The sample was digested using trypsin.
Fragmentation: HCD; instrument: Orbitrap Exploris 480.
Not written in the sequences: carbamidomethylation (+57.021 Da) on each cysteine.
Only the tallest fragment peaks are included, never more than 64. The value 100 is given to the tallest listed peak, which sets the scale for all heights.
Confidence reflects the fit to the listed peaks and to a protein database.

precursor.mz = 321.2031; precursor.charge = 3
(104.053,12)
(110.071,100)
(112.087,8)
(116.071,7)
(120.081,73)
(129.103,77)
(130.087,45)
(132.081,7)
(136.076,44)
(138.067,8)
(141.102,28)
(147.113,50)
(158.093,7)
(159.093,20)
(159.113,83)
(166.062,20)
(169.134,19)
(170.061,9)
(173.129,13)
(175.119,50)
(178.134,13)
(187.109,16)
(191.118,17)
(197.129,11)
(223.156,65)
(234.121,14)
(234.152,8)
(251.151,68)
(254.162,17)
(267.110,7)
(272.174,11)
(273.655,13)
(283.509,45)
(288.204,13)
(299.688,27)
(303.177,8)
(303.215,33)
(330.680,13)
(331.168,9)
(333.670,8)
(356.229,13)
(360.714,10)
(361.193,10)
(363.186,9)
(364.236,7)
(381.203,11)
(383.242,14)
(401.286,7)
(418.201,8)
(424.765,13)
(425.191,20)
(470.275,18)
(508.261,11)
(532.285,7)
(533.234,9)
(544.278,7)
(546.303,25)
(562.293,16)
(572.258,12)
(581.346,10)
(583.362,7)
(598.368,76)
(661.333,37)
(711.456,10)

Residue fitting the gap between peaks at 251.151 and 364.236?
The two peaks differ by 113.085; this matches leucine or isoleucine (L/I), residue mass 113.084.

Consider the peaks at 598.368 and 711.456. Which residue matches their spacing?
The spacing comes out at 113.088. That corresponds to leucine or isoleucine (L/I), residue mass 113.084.

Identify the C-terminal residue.
Lysine (K).

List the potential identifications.
LHLPRPTK 99%

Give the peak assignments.
110.071 imm H
112.087 imm R-17
116.071 y2-17^2
129.103 y1-18
130.087 y1-17
147.113 y1
223.156 a2
251.151 b2
283.509 y7^3
299.688 y5^2
356.229 y6^2
364.236 b3
581.346 y5-17
598.368 y5
711.456 y6